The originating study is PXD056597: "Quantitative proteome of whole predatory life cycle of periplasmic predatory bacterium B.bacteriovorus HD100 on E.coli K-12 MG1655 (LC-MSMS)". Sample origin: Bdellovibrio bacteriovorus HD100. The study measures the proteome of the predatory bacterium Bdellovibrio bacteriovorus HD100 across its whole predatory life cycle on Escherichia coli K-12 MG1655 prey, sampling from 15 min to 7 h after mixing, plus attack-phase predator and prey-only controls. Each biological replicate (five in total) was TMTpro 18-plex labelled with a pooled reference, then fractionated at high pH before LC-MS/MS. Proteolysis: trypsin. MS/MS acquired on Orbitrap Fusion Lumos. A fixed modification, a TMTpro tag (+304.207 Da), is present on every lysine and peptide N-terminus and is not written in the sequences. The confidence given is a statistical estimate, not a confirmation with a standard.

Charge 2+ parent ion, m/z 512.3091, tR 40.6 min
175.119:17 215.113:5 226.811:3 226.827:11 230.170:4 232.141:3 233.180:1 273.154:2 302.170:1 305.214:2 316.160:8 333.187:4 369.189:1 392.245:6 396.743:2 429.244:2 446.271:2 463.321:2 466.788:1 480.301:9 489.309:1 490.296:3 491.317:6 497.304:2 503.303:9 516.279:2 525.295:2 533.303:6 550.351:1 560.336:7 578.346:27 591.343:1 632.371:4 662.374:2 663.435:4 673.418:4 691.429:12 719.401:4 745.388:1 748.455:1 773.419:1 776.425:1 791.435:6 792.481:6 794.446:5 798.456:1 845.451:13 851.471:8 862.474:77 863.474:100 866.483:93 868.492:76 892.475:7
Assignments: 175.119 = y1 | 215.113 = y2-NH3 | 232.141 = y2 | 302.170 = int. SIT | 305.214 = cleaved tag | 316.160 = y3-NH3 | 333.187 = y3 | 392.245 = b1 | 429.244 = y4-NH3 | 446.271 = y4 | 463.321 = a2 | 491.317 = b2 | 503.303 = precursor-H2O 2+ | 516.279 = y5-NH3 | 533.303 = y5 | 550.351 = a3 | 560.336 = b3-H2O | 578.346 = b3 | 632.371 = y6 | 663.435 = a4 | 673.418 = b4-H2O | 691.429 = b4 | 792.481 = b5
Suggested sequence: SVSITGR
Posterior probability: 0.99
Modifications: only the fixed ones
Protein match: Cell shape-determining protein MreB (mreB, Q6MMA0)
Precursor neutral mass: 1022.604 Da